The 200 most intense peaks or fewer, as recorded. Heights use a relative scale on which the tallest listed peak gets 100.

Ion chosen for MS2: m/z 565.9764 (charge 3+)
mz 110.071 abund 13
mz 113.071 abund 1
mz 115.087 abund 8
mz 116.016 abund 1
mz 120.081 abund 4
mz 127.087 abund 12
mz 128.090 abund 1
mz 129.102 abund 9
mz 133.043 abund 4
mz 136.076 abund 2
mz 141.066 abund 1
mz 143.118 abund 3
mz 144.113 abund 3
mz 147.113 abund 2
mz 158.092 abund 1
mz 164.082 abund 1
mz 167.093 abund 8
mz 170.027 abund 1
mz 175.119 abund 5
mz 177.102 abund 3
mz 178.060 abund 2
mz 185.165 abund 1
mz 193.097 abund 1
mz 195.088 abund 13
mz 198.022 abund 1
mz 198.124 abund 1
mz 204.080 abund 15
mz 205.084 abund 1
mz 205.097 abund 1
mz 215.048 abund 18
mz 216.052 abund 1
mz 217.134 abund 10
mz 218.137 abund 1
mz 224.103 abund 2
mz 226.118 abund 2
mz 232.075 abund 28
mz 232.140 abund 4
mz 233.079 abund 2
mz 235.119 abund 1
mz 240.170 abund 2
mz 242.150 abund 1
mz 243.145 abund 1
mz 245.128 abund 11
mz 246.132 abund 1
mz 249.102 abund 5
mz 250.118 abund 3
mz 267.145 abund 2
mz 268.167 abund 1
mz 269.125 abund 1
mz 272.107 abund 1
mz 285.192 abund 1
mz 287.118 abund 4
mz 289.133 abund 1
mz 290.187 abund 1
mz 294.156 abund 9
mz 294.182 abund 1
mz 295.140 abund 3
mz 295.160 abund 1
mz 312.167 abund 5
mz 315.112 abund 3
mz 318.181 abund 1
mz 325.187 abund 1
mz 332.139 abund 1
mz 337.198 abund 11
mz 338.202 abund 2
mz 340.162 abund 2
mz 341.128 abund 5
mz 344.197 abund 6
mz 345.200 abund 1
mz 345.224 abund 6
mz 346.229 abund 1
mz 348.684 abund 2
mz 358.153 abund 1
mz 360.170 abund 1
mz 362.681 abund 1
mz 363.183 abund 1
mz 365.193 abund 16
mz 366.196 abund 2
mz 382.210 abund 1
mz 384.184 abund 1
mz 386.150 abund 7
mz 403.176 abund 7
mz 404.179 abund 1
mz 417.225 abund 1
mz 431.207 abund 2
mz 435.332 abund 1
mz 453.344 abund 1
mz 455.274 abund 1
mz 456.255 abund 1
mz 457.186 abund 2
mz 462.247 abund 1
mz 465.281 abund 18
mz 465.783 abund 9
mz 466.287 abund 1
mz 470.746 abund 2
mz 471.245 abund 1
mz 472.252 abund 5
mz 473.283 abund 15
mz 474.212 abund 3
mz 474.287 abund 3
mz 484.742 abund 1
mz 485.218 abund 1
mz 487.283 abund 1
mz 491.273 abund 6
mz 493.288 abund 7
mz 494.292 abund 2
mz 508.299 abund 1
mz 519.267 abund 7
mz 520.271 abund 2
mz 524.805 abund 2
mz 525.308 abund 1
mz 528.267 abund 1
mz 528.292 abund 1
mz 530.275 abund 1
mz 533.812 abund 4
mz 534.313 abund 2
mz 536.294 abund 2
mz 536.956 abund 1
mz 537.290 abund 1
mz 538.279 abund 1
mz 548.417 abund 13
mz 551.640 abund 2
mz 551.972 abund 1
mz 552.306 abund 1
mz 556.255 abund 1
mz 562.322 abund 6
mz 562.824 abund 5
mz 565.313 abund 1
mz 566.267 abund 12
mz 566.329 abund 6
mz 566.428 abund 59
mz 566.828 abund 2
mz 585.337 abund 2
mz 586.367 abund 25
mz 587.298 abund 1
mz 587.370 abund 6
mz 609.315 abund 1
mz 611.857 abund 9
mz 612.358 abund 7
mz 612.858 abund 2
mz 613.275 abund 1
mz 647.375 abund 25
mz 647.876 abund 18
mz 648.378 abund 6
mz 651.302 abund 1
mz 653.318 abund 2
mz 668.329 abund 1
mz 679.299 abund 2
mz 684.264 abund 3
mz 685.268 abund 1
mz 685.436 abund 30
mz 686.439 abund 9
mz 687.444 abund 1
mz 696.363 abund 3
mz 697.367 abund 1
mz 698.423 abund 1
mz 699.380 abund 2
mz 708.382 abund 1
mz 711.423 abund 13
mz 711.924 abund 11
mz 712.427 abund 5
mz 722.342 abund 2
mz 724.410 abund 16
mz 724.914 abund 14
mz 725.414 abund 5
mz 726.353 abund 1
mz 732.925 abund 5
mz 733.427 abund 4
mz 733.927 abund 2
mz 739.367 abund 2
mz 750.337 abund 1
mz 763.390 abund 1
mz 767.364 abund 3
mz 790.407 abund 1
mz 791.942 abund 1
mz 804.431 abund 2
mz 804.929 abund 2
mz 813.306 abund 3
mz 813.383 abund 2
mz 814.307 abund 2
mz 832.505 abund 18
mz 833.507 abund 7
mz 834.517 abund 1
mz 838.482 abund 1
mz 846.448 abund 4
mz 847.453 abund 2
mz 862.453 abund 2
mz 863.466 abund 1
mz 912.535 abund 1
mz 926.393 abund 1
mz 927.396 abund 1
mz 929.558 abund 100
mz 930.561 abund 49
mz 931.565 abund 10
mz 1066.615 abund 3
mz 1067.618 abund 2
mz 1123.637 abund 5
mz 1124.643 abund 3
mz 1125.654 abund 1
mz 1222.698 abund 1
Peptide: (+43.01)-AC(+57.02)KAVGHPFVIQLGR
P(correct): 90%
Alternative assignments: AC(+57.02)K(+43.01)AVGHPFVIQLGR (5%)
Mods: carbamylation on the N-terminus and carbamidomethylation on C2 | Bond coverage: 13 of 14 | Organism: Homo sapiens
Interpreted peaks, assuming the first: immonium H at 110.07 | immonium F at 120.08 | immonium C(cam) at 133.04 | y1-17 at 158.09 | internal GH-28 at 167.09 | y1 at 175.12 | internal GH at 195.09 | internal PF-28 at 217.13 | internal PF-28+i at 218.14 | y2 at 232.14 | internal HP at 235.12 | internal IQ at 242.15 | internal PF at 245.13 | internal PF+i at 246.13 | internal C(+57.02)K at 289.13 | internal VGH at 294.16 | internal VGH+i at 295.16 | internal PFV at 344.20 | internal PFV+i at 345.20 | y3 at 345.22 | y3+i at 346.23 | internal C(+57.02)KA at 360.17 | internal AVGH at 365.19 | internal AVGH+i at 366.20 | b7(2+) at 384.18 | b3-17 at 386.15 | b3 at 403.18 | b3+i at 404.18 | y4-18 at 455.27 | y4-17 at 456.26 | b4-17 at 457.19 | y8(2+) at 465.28 | y8(2+)+i at 465.78 | y8(2+)+2i at 466.29 | y4 at 473.28 | b4 at 474.21 | y4+i at 474.29 | y9(2+) at 533.81 | y9(2+)+i at 534.31 | b5-17 at 556.26 | y10(2+) at 562.32 | y10(2+)+i at 562.82 | internal PFVIQ at 585.34 | y5 at 586.37 | y5+i at 587.37 | y11(2+) at 611.86 | y11(2+)+i at 612.36 | y11(2+)+2i at 612.86 | b6-17 at 613.28 | y12(2+) at 647.38 | y12(2+)+i at 647.88 | y12(2+)+2i at 648.38 | y6 at 685.44 | y6+i at 686.44 | y6+2i at 687.44 | internal PFVIQL at 698.42 | y13(2+) at 711.42 | y13(2+)+i at 711.92 | y13(2+)+2i at 712.43 | a7 at 739.37 | b7-17 at 750.34 | b7 at 767.36 | y7 at 832.51 | y7+i at 833.51 | y7+2i at 834.52 | y8-17 at 912.54 | y8 at 929.56 | y8+i at 930.56 | y8+2i at 931.57 | y9 at 1066.62 | y9+i at 1067.62 | y10 at 1123.64 | y10+i at 1124.64 | y10+2i at 1125.65 | y11 at 1222.70

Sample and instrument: Derived from Homo sapiens. Sample details: clinical group: histologically normal; time: adult; material: CD4+ T cells; extract: SDS-PAGE gel protein fractionation; method: gel fractionation, LTQ Orbitrap Velos; fraction: 34. Enzyme: trypsin. These are HCD spectra.